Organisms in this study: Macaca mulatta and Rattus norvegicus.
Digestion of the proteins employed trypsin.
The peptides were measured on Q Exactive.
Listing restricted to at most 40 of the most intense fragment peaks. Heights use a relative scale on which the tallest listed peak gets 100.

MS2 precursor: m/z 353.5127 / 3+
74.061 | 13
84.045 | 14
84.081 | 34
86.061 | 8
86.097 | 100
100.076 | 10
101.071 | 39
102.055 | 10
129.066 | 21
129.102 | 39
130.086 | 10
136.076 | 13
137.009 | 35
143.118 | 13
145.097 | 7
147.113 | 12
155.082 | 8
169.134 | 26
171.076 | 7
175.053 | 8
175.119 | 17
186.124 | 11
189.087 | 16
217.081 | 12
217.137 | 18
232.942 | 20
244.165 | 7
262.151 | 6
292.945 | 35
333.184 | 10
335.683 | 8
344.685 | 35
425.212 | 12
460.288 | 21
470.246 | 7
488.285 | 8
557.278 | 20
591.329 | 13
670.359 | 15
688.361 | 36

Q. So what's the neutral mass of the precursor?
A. Result 1057.516 Da; calc: (m/z − 1.00728) × 3.

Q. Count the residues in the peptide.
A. A total of 10 residues.

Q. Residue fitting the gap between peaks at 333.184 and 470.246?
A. The match is histidine (H): gap 137.062, residue mass 137.059.

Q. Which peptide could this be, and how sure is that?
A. ATSELSHSAR
Confidence: 0.99
Competing matches: -

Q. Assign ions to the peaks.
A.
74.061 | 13 imm(T)
84.045 | 14 imm(E-H2O)
84.081 | 34 ?
86.061 | 8 ?
86.097 | 100 imm(L/I)
100.076 | 10 ?
101.071 | 39 ?
102.055 | 10 imm(E)
129.066 | 21 ?
129.102 | 39 ?
130.086 | 10 ?
136.076 | 13 ?
137.009 | 35 ?
143.118 | 13 ?
145.097 | 7 a(2)
147.113 | 12 ?
155.082 | 8 b(2)-H2O
169.134 | 26 ?
171.076 | 7 ?
175.053 | 8 ?
175.119 | 17 y(1)
186.124 | 11 ?
189.087 | 16 ?
217.081 | 12 ?
217.137 | 18 ?
232.942 | 20 ?
244.165 | 7 ?
262.151 | 6 ?
292.945 | 35 ?
333.184 | 10 y(3)
335.683 | 8 y(6)^2
344.685 | 35 ?
425.212 | 12 internal LSHS
460.288 | 21 ?
470.246 | 7 y(4)
488.285 | 8 ?
557.278 | 20 y(5)
591.329 | 13 ?
670.359 | 15 y(6)
688.361 | 36 ?

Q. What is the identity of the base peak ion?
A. The m/z 86.097 peak is imm(L/I), meaning the immonium ion of leucine or isoleucine.